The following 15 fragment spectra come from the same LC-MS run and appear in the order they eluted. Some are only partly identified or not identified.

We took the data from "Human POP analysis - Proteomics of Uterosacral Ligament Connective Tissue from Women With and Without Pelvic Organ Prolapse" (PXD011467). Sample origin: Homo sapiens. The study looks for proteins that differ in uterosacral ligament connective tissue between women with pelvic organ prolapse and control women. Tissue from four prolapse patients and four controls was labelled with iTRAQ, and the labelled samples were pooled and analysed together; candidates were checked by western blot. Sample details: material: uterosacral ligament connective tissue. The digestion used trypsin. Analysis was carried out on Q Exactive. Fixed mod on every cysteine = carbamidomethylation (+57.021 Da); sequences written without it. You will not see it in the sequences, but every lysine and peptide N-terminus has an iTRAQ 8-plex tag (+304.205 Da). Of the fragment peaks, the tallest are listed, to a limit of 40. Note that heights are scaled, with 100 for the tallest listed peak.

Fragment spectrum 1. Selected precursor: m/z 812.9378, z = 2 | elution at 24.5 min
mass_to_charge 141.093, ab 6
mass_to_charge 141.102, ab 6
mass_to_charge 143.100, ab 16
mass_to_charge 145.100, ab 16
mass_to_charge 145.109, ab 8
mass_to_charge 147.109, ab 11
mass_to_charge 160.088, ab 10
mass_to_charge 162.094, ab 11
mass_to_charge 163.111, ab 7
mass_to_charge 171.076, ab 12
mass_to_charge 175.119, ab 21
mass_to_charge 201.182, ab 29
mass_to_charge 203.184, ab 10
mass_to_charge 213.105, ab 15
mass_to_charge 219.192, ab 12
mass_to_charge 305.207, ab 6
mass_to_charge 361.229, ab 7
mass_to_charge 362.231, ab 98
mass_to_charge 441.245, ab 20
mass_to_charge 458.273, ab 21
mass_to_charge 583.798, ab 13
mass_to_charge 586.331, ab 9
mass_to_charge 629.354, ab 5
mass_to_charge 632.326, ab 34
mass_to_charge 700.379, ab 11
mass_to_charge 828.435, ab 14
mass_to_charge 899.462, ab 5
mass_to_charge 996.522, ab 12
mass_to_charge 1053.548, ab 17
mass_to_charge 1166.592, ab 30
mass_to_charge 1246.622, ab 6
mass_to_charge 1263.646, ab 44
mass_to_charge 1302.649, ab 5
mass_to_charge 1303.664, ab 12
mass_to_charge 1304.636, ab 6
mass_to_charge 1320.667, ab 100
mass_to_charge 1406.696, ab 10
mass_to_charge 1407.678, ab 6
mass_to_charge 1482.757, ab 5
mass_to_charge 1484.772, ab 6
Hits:
1. GPP(ox)GPAGANGAP(ox)GLR (moderate)
Peak assignments: 171.076 = P(ox)G internal, 175.119 = y1, 362.231 = b1, 441.245 = y4-NH3, 458.273 = y4, 583.798 = y13++, 586.331 = y6, 629.354 = b4, 632.326 = y14++, 700.379 = y7, 828.435 = y9, 899.462 = y10, 996.522 = y11, 1053.548 = y12, 1166.592 = y13, 1246.622 = y14-NH3, 1263.646 = y14

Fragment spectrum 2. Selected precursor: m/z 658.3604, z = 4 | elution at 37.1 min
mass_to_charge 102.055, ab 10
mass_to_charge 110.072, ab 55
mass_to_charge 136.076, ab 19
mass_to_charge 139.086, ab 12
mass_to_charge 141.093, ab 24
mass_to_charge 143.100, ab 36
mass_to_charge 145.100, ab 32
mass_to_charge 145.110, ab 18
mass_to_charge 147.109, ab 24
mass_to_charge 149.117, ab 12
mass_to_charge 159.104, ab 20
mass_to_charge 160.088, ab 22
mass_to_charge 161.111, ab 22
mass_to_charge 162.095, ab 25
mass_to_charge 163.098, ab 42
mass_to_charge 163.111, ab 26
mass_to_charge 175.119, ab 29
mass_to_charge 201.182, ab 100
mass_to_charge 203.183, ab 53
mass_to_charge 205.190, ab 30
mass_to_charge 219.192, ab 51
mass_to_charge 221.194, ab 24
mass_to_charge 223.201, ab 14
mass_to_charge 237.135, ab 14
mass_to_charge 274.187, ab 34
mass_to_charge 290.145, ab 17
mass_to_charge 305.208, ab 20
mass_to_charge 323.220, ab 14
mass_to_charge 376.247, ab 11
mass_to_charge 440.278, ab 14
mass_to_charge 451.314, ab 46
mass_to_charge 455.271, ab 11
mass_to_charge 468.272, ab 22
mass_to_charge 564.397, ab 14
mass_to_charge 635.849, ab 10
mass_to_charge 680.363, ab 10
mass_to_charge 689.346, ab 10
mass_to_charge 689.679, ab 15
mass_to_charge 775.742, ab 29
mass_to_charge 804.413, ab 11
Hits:
1. YSQKEDRYEEEIK selected as M+1 (moderate)
Peak assignments: 102.055 = imm. E, 136.076 = imm. Y, 274.187 = y2-NH3++, 305.208 = cleaved tag, 440.278 = a1, 451.314 = y1, 468.272 = b1, 564.397 = y2, 635.849 = y7++, 680.363 = b6++, 689.346 = b11+++, 689.679 = b11+++ 13C

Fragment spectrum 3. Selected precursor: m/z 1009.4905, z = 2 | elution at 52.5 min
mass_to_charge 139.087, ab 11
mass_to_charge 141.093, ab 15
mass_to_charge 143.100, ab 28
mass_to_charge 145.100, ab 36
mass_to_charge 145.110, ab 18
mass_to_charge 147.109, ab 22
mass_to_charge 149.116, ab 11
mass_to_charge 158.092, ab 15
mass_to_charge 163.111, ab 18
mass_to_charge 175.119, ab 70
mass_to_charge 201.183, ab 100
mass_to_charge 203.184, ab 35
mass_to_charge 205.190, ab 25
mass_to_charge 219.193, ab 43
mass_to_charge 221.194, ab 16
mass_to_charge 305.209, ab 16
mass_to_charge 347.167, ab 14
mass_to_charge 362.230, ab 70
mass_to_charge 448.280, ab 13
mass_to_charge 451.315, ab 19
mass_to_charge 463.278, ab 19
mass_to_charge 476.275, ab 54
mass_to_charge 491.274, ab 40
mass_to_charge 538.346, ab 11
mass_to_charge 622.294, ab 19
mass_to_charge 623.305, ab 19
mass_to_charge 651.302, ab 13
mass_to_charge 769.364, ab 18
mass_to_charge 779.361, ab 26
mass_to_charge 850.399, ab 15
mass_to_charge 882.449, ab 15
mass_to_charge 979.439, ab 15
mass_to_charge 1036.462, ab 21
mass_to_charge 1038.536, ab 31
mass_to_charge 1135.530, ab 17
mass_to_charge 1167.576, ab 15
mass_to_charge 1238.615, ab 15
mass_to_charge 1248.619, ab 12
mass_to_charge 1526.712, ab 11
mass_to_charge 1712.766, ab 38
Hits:
1. GECQAEGVLFFQGDR selected as M+1 (very strong)
Formula: C80[13C]7H133N24[15N]O28S
Matched intensity: 48%
Peak assignments: 158.092 = y1-NH3, 175.119 = y1, 347.167 = y3, 362.230 = b1, 463.278 = a2, 491.274 = b2, 622.294 = y5, 623.305 = a3, 651.302 = b3, 769.364 = y6, 779.361 = b4, 850.399 = b5, 882.449 = y7, 979.439 = b6, 1036.462 = b7, 1038.536 = y9, 1135.530 = b8, 1167.576 = y10, 1238.615 = y11, 1248.619 = b9, 1526.712 = y13

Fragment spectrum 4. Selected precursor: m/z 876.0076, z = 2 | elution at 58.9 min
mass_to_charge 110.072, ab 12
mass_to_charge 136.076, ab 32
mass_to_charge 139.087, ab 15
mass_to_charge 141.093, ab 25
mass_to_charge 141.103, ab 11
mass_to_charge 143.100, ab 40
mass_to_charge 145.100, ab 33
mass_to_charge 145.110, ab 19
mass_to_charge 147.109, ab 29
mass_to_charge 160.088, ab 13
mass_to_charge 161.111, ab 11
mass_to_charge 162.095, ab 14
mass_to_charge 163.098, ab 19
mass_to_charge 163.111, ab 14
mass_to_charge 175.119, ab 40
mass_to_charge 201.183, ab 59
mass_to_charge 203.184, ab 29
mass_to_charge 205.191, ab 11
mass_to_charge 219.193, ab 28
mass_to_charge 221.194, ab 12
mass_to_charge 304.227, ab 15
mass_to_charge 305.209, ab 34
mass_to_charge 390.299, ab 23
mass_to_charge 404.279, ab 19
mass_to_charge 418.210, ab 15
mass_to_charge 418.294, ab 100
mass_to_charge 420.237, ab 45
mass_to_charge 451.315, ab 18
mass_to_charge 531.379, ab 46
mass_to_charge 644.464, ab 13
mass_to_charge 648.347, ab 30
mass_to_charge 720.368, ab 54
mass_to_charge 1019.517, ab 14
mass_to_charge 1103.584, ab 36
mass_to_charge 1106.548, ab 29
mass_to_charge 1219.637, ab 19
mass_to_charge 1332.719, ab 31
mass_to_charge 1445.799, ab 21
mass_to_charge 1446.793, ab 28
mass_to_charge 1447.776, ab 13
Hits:
1. ILISGLEPSTPYR selected as M+1 (very strong)
Formula: C73[13C]7H132N19[15N]O23
Matched intensity: 39%
Peak assignments: 136.076 = imm. Y, 175.119 = y1, 390.299 = a1, 418.210 = y3-NH3, 418.294 = b1, 531.379 = b2, 644.464 = b3, 720.368 = y6, 1019.517 = y9, 1106.548 = y10, 1219.637 = y11, 1332.719 = y12

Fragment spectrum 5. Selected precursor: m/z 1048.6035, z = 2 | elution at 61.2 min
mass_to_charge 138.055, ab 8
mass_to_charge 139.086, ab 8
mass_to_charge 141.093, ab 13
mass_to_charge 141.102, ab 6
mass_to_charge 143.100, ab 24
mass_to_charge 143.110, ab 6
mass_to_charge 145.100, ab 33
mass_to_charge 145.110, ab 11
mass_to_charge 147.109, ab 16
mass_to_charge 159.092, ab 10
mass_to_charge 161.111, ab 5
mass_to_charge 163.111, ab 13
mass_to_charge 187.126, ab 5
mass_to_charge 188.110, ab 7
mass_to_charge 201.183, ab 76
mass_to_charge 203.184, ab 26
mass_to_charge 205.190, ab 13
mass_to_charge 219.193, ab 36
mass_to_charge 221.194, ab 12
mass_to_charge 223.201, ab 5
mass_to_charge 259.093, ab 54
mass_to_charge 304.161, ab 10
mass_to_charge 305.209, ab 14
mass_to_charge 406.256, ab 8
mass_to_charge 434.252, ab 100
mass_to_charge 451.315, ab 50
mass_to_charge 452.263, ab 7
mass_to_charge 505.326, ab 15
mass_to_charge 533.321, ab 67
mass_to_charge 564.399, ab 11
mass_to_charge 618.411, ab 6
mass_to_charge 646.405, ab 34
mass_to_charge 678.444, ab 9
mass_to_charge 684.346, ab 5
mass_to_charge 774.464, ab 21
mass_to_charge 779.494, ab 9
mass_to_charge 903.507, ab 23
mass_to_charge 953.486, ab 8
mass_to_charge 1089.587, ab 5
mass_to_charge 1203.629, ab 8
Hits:
1. EVIQEWNLTNIK selected as M+1 (very strong)
Formula: C81[13C]14H155N23[15N]2O27
Matched intensity: 47%
Peak assignments: 159.092 = imm. W, 406.256 = a1, 434.252 = b1, 451.315 = y1, 505.326 = a2, 533.321 = b2, 564.399 = y2, 618.411 = a3, 646.405 = b3, 678.444 = y3, 774.464 = b4, 779.494 = y4, 903.507 = b5, 1089.587 = b6, 1203.629 = b7

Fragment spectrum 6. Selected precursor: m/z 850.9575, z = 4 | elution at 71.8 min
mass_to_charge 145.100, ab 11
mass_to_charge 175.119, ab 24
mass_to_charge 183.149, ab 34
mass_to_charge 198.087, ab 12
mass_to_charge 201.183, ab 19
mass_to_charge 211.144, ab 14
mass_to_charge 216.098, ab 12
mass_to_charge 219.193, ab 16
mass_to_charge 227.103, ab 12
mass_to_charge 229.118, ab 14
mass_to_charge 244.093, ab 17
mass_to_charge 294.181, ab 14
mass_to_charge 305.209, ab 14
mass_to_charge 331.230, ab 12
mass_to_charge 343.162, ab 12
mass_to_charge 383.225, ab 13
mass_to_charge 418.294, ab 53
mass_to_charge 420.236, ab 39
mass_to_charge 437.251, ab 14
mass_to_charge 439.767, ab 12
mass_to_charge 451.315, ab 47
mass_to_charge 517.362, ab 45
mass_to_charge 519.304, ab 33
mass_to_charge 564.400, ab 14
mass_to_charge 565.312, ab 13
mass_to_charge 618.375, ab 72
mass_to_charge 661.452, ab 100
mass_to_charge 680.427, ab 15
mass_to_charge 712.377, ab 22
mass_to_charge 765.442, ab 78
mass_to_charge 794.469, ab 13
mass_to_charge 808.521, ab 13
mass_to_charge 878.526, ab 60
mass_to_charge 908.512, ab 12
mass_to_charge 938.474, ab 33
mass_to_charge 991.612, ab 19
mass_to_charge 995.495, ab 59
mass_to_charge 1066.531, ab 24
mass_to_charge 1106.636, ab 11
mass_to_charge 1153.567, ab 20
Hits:
1. IVYNNADGTEINEVEVDPITTFPLK selected as M+1 (strong)
2. IVYNNADGTEIN(deam)EVEVDPITTFPLK (very weak)
Either deamidation, or the instrument picked a heavier isotope.
Formula: C139[13C]14H243N35[15N]2O49
Matched intensity: 34%
Peak assignments, assuming the first: 244.093 = ADG internal, 305.209 = cleaved tag, 331.230 = y3++, 343.162 = NEV internal, 418.294 = b1, 451.315 = y1, 517.362 = b2, 564.400 = y2, 661.452 = y3, 680.427 = b3, 794.469 = b4, 808.521 = y4, 908.512 = b5

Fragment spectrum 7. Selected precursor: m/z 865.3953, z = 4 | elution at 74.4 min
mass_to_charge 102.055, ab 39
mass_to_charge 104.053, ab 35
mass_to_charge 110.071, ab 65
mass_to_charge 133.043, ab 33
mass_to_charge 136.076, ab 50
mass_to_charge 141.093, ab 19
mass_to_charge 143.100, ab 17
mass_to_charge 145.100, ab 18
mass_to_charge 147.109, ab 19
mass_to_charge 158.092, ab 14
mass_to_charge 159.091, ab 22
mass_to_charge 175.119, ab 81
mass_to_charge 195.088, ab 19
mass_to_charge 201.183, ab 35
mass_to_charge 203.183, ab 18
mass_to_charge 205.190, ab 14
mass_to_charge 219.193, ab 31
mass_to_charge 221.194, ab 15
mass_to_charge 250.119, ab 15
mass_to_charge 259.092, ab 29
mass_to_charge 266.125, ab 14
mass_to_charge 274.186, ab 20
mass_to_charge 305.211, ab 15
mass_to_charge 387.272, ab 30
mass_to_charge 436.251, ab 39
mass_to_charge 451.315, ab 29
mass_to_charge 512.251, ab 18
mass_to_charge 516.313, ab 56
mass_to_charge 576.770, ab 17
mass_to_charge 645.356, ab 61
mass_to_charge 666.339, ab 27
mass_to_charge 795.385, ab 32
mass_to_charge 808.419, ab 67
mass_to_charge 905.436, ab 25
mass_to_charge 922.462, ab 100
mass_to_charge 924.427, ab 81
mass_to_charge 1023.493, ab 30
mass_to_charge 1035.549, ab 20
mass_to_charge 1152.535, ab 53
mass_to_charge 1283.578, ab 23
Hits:
1. MTEEEVEMLVAGHEDSN(deam)GCINYEELVR (moderate)
2. MTEEEVEMLVAGHEDSNGCINYEELVR selected as M+1 (very weak)
Either deamidation, or the instrument picked a heavier isotope.
Peak assignments, assuming the first: 102.055 = imm. E, 104.053 = imm. M, 110.071 = imm. H, 133.043 = imm. C(cam), 136.076 = imm. Y, 158.092 = y1-NH3, 175.119 = y1, 195.088 = GH internal, 259.092 = EE internal, 266.125 = AGH internal, 274.186 = y2, 305.211 = cleaved tag, 387.272 = y3, 436.251 = b1, 516.313 = y4, 645.356 = y5, 666.339 = b3, 795.385 = b4, 808.419 = y6, 905.436 = y7-NH3, 922.462 = y7, 924.427 = b5, 1023.493 = b6, 1035.549 = y8, 1152.535 = b7, 1283.578 = b8

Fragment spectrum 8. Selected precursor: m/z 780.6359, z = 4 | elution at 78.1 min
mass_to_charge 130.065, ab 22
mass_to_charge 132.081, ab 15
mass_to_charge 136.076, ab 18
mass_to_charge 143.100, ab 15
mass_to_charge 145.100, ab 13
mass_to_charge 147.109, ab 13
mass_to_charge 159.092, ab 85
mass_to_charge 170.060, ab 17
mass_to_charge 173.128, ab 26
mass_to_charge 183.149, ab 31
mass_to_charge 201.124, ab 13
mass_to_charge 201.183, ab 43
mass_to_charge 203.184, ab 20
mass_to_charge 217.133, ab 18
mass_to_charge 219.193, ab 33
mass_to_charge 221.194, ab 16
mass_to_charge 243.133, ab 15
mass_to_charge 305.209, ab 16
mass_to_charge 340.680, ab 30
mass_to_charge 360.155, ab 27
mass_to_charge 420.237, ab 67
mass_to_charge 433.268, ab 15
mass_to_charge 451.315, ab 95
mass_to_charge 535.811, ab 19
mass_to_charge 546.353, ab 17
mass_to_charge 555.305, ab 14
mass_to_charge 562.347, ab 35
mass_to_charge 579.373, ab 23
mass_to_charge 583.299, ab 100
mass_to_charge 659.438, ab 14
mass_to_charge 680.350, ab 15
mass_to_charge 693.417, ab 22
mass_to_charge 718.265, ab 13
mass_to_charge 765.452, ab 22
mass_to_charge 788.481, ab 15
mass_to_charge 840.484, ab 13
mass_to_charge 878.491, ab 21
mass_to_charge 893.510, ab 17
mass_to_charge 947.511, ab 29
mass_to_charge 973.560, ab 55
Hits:
1. DYPVVSIEDPFDQDDWGAWQK selected as M+1 (strong)
Formula: C129[13C]14H204N32[15N]2O44
Matched intensity: 59%
Peak assignments: 136.076 = imm. Y, 159.092 = imm. W, 173.128 = SI-CO internal, 201.124 = SI internal, 243.133 = IE internal, 305.209 = cleaved tag, 360.155 = DPF internal, 420.237 = b1, 451.315 = y1, 555.305 = a2, 562.347 = y2-NH3, 579.373 = y2, 583.299 = b2, 680.350 = b3, 718.265 = PFDQDD internal, 765.452 = y3, 878.491 = b5, 893.510 = y5, 947.511 = b6-H2O

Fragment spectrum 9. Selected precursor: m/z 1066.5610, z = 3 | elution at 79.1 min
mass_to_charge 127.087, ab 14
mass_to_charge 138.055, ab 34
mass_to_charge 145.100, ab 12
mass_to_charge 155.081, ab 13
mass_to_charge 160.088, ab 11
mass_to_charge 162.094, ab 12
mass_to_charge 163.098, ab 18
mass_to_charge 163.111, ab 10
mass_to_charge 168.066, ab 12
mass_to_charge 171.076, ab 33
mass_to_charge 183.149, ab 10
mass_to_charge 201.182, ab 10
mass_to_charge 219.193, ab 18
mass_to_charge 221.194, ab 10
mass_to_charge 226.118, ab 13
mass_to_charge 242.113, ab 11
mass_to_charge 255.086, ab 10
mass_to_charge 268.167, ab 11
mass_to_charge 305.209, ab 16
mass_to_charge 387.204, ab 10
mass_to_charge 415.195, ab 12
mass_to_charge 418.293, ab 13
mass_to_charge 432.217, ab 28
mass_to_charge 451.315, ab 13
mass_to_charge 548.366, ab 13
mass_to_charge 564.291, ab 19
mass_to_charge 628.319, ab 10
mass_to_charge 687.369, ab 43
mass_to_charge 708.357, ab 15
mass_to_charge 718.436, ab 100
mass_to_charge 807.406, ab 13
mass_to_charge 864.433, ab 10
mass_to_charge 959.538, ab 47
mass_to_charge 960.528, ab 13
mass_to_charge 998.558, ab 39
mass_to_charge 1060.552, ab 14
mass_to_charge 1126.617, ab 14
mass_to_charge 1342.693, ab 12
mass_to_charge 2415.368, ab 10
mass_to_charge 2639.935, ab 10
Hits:
1. GSDGSVGPVGPAGPIGSAGPP(ox)GFP(ox)GAP(ox)GPK (very weak)
Peak assignments: 127.087 = GP-CO internal, 155.081 = GP internal, 171.076 = P(ox)G internal, 226.118 = GPA internal, 242.113 = P(ox)GA internal, 268.167 = GPI internal, 305.209 = cleaved tag, 415.195 = PP(ox)GF internal, 451.315 = y1, 548.366 = y2, 564.291 = b3, 687.369 = y11++, 718.436 = y4, 807.406 = b6, 864.433 = b7, 959.538 = y7, 1060.552 = b9, 1342.693 = b13

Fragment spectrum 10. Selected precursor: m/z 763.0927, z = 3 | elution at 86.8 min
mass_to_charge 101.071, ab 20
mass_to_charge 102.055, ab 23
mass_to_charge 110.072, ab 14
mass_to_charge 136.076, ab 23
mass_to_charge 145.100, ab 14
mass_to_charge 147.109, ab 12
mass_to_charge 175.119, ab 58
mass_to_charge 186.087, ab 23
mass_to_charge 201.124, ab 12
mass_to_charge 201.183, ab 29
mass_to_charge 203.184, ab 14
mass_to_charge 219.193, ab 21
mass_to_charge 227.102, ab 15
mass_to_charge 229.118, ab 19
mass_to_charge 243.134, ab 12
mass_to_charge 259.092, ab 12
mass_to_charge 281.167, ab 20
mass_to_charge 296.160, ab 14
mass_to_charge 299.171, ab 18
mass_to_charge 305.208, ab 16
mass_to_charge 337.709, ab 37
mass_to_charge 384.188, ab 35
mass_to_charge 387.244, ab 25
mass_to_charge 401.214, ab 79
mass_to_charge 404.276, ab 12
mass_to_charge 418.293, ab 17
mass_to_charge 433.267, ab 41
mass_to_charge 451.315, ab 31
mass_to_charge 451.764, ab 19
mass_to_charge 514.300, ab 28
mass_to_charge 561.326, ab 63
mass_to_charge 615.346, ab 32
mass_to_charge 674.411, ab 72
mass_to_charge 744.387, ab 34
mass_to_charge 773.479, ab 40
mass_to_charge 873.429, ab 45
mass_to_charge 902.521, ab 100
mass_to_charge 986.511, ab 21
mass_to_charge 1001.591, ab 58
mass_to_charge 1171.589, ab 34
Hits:
1. QQLVEVIGQLEETLPER selected as M+2 (very strong)
Formula: C93[13C]7H169N26[15N]O33
Matched intensity: 74%
Peak assignments: 101.071 = imm. Q, 102.055 = imm. E, 175.119 = y1, 186.087 = GQ internal, 201.124 = VE-CO internal, 227.102 = PE internal, 229.118 = VE internal, 243.134 = LE internal, 259.092 = EE internal, 299.171 = y5-H2O++, 384.188 = y3-NH3, 401.214 = y3, 433.267 = b1, 514.300 = y4, 561.326 = b2, 615.346 = y5, 674.411 = b3, 744.387 = y6, 773.479 = b4, 873.429 = y7, 902.521 = b5, 986.511 = y8, 1001.591 = b6, 1171.589 = y10

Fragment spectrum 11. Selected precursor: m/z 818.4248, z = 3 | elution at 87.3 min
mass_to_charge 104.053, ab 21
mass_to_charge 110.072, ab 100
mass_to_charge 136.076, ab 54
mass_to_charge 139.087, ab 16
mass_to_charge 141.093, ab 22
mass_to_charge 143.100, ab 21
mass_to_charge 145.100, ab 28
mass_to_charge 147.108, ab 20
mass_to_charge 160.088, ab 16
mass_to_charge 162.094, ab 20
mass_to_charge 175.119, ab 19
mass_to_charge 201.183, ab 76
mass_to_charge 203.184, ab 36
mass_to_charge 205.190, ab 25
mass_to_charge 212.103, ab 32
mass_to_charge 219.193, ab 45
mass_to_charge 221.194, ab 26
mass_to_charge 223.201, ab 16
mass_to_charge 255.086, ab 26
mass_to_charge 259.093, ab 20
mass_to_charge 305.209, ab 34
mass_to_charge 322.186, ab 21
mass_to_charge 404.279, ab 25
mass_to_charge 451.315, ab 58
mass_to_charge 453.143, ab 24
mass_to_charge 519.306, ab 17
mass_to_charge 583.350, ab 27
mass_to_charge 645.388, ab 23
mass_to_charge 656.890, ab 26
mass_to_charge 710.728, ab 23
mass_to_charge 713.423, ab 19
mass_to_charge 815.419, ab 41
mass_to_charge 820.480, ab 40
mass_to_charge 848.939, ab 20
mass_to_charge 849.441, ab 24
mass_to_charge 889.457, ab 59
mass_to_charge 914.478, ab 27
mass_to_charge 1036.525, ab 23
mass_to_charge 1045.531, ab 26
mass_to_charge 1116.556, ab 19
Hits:
1. SGPVEDFVSLAMVGGHLEFR selected as M+2 (strong)
Formula: C103[13C]7H171N28[15N]O32S
Matched intensity: 31%
Peak assignments: 104.053 = imm. M, 110.072 = imm. H, 175.119 = y1, 322.186 = y2, 645.388 = b4, 815.419 = y7, 889.457 = b6, 914.478 = y8, 1036.525 = b7, 1045.531 = y9, 1116.556 = y10

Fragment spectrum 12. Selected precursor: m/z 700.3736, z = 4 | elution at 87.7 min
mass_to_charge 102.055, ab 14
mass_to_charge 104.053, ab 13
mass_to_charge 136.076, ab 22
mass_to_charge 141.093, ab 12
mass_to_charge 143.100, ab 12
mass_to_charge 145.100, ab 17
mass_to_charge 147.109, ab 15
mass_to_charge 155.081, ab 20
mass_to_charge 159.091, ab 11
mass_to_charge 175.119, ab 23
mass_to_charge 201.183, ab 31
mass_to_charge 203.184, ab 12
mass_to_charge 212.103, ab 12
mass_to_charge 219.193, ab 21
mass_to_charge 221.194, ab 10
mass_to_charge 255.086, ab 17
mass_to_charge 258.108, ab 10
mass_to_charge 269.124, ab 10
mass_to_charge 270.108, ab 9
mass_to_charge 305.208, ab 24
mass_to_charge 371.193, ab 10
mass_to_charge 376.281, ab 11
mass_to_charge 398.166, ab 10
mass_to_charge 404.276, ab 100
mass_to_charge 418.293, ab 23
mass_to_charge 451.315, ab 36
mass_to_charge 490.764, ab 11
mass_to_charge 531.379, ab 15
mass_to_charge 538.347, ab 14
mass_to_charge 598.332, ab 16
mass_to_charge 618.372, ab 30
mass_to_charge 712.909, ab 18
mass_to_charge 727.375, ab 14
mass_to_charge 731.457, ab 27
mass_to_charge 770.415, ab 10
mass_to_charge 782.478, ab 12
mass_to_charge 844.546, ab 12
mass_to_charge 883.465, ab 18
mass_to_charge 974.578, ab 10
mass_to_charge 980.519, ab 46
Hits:
1. VPGDQTSTIIQELEPGVEYFIR selected as M+3 (moderate)
Peak assignments: 102.055 = imm. E, 136.076 = imm. Y, 175.119 = y1, 270.108 = PGD internal, 371.193 = IQE internal, 376.281 = a1, 398.166 = PGDQ internal, 404.276 = b1, 490.764 = y8++, 598.332 = y4, 727.375 = y5, 883.465 = y7, 980.519 = y8

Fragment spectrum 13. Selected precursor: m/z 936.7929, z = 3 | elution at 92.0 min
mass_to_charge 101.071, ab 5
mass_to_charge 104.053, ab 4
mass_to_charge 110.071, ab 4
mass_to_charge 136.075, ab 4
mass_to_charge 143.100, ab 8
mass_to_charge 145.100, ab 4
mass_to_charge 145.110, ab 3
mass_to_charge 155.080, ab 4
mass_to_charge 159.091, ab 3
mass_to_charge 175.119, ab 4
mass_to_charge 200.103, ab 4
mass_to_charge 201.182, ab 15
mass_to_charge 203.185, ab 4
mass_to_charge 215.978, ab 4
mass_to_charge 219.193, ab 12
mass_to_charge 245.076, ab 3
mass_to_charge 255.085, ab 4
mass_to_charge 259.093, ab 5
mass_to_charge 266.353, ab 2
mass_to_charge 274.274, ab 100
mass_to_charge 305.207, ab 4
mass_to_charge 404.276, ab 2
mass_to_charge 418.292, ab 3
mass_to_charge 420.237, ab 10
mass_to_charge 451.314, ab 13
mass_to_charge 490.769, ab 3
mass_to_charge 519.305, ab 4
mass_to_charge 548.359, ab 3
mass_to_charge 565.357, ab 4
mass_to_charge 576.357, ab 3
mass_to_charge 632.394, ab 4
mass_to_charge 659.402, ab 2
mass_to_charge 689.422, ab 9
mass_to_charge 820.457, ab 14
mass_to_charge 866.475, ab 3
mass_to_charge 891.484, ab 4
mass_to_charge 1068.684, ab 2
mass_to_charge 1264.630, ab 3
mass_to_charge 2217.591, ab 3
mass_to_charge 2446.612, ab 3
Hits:
1. DVLGMAQDEMAQAFEDWNK selected as M+2 (very strong)
Formula: C108[13C]14H188N30[15N]2O39S2
Matched intensity: 24%
Peak assignments: 101.071 = imm. Q, 104.053 = imm. M, 159.091 = imm. W, 420.237 = b1, 451.314 = y1, 519.305 = b2, 565.357 = y2, 632.394 = b3, 820.457 = b5, 866.475 = y4, 891.484 = b6

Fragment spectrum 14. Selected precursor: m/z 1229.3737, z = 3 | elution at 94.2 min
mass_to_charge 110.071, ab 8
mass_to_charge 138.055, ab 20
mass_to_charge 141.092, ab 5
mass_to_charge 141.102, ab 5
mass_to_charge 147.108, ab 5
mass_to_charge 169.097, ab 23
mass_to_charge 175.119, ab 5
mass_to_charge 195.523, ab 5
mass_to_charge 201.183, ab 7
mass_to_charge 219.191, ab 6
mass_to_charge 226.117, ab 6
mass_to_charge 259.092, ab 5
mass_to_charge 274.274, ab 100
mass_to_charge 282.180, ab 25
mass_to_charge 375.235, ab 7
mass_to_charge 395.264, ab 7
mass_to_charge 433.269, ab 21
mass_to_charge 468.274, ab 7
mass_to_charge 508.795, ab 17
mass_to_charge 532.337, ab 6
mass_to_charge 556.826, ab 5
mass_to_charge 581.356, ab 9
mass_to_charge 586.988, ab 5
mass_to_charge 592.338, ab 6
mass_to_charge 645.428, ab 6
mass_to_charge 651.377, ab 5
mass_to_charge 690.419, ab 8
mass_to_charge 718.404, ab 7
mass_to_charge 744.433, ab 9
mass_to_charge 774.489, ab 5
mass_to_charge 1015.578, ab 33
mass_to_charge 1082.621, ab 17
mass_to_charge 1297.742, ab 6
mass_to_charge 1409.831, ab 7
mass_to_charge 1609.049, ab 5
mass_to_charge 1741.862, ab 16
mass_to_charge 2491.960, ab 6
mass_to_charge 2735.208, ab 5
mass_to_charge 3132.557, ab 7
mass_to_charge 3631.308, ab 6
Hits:
1. QVIQQNPALLPALLQQLGQENPQLLQQISR selected as M+3 (moderate)
Peak assignments: 175.119 = y1, 282.180 = PAL internal, 375.235 = y3, 395.264 = PALL internal, 433.269 = b1, 532.337 = b2, 645.428 = b3, 651.377 = PALLQQ internal, 744.433 = y6, 1015.578 = b6, 1082.621 = y9, 1409.831 = b10

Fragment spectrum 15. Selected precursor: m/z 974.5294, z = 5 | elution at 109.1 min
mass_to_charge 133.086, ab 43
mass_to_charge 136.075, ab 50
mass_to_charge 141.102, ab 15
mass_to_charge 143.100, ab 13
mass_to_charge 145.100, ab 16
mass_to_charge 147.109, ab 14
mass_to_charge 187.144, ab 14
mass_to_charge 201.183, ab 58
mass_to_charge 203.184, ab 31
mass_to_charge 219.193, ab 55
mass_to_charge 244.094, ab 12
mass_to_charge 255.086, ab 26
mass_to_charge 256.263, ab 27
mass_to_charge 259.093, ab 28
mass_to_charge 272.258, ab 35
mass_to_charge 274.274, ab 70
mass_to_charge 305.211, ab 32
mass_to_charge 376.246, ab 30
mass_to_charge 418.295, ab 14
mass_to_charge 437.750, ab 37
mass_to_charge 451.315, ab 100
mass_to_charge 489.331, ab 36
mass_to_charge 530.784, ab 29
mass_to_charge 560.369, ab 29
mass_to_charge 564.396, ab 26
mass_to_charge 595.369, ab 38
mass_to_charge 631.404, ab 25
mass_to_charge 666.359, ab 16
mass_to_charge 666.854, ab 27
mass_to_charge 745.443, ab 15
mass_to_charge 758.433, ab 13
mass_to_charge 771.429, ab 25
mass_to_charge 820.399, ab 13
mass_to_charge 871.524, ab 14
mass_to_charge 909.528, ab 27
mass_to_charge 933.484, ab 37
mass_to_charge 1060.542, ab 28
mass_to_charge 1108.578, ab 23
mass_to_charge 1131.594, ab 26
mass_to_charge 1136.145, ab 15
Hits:
1. AIAANEADAVTLDAGLVYDAYLAPNNLKPVVAEFYGSK selected as M+2 (moderate)
Peak assignments: 136.075 = imm. Y, 244.094 = DAG internal, 305.211 = cleaved tag, 376.246 = b1, 451.315 = y1, 489.331 = b2, 560.369 = b3, 595.369 = y3, 631.404 = b4, 745.443 = b5, 758.433 = y4, 871.524 = PNNLK internal, 1131.594 = b9, 1136.145 = y15++